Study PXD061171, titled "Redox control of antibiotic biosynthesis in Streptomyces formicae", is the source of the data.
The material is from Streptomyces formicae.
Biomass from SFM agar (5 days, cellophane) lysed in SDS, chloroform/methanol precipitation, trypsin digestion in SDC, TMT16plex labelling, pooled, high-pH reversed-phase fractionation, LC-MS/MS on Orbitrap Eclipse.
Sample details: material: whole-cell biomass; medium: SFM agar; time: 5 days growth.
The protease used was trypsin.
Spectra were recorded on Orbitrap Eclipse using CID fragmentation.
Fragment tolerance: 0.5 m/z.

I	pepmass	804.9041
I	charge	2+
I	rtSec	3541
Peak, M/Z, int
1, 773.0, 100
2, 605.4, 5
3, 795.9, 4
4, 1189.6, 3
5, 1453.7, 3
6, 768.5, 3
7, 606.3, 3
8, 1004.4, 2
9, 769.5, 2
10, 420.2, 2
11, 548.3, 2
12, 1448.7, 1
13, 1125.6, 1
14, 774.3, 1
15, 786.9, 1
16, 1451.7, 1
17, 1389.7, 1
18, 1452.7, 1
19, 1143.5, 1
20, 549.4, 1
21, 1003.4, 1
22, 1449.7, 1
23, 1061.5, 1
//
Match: [+304.2071]-DTM[+15.9949]FASAVYQR
Confidence: 0.60
Close rivals: something else (confidence 0.40)
Neutral mass: 1607.794 Da
Peak identities:
420.2,b1
795.9,p-H2O++
1143.5,b8
1189.6,y10